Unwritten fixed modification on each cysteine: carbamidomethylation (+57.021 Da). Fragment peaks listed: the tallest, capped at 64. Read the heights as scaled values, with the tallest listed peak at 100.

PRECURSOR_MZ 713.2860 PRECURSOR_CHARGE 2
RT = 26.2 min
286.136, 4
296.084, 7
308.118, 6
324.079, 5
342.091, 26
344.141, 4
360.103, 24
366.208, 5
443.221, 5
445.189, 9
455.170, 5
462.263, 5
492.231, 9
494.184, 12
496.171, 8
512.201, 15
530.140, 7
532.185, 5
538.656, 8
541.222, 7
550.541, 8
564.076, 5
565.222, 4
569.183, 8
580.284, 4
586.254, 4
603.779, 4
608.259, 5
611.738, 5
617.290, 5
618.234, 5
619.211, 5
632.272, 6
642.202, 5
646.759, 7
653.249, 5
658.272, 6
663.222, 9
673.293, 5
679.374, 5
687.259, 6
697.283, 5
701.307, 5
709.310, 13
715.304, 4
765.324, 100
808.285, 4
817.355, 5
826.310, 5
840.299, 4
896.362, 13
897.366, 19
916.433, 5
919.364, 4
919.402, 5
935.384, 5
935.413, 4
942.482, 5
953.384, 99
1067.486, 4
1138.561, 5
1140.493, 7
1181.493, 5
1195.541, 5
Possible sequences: {"EDDLGMGTDEESK": 0.99}
Error: -2.7 ppm
Share of listed intensity explained: 48%
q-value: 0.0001
Measured neutral mass: 1424.557 Da
Stretches of unproven order: E1-D2, G7-D9, E10-K13
Ion assignments:
286.136, 4 [n/a]
296.084, 7 [n/a]
308.118, 6 [n/a]
324.079, 5 [n/a]
342.091, 26 [b3-H2O+]
344.141, 4 [n/a]
360.103, 24 [b3+]
366.208, 5 [n/a]
443.221, 5 [n/a]
445.189, 9 [n/a]
455.170, 5 [b4-H2O+]
462.263, 5 [n/a]
492.231, 9 [y4+]
494.184, 12 [n/a]
496.171, 8 [n/a]
512.201, 15 [b5-H2O+]
530.140, 7 [n/a]
532.185, 5 [n/a]
538.656, 8 [n/a]
541.222, 7 [n/a]
550.541, 8 [n/a]
564.076, 5 [n/a]
565.222, 4 [n/a]
569.183, 8 [n/a]
580.284, 4 [n/a]
586.254, 4 [n/a]
603.779, 4 [n/a]
608.259, 5 [n/a]
611.738, 5 [n/a]
617.290, 5 [n/a]
618.234, 5 [n/a]
619.211, 5 [n/a]
632.272, 6 [n/a]
642.202, 5 [n/a]
646.759, 7 [n/a]
653.249, 5 [n/a]
658.272, 6 [n/a]
663.222, 9 [n/a]
673.293, 5 [n/a]
679.374, 5 [n/a]
687.259, 6 [n/a]
697.283, 5 [n/a]
701.307, 5 [n/a]
709.310, 13 [n/a]
715.304, 4 [n/a]
765.324, 100 [y7+]
808.285, 4 [n/a]
817.355, 5 [n/a]
826.310, 5 [n/a]
840.299, 4 [n/a]
896.362, 13 [y8+]
897.366, 19 [n/a]
916.433, 5 [n/a]
919.364, 4 [n/a]
919.402, 5 [n/a]
935.384, 5 [y9-H2O+]
935.413, 4 [n/a]
942.482, 5 [n/a]
953.384, 99 [y9+]
1067.486, 4 [n/a]
1138.561, 5 [n/a]
1140.493, 7 [n/a]
1181.493, 5 [y11+]
1195.541, 5 [n/a]

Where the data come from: For digestion, trypsin was used. Instrument | timsTOF Pro.